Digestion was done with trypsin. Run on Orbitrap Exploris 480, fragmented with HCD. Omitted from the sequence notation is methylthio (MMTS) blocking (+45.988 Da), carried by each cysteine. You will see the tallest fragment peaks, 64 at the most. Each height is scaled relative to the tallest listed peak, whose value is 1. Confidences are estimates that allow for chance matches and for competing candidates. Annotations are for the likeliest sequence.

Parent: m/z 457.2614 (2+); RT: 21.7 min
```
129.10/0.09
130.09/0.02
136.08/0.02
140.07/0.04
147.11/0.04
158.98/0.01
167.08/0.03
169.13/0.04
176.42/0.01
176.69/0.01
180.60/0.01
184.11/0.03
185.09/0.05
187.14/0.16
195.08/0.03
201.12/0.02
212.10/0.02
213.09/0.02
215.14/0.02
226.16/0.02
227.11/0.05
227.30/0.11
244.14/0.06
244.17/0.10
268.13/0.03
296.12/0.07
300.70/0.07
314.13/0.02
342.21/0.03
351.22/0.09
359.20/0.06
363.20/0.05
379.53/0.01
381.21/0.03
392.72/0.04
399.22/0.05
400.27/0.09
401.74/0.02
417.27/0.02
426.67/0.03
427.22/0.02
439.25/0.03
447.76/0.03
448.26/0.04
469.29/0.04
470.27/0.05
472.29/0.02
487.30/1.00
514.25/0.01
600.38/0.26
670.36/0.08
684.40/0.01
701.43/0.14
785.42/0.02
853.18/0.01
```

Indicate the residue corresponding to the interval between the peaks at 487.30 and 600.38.
Difference 113.08, in line with leucine or isoleucine (L/I) (residue mass 113.08).

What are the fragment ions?
147.11 = y1, 244.17 = y2, 400.27 = y3, 487.30 = y4, 600.38 = y5, 300.70 = y5++, 701.43 = y6, 351.22 = y6++, 401.74 = y7++, 213.09 = b2, 314.13 = b3, 427.22 = b4, 514.25 = b5, 670.36 = b6, 129.10 = y1-H2O, 130.09 = y1-NH3, 226.16 = y2-H2O, 469.29 = y4-H2O, 470.27 = y4-NH3, 684.40 = y6-NH3, 342.21 = y6-H2O++, 195.08 = b2-H2O, 296.12 = b3-H2O, 185.09 = a2, 399.22 = a4, 448.26 = precursor-H2O++, 187.14 = internal TI-CO, 201.12 = internal IS, 215.14 = internal TI, 244.14 = internal SR

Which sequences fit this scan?
[-17.0265]-QTTISRPK
Estimated confidence: 90%
Alternatives: none

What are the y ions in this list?
y1, y2, y3, y4, y5, y6 and y7.

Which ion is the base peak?
What appears at m/z 487.30 is y4, namely the last 4 residues (SRPK), charge 1+.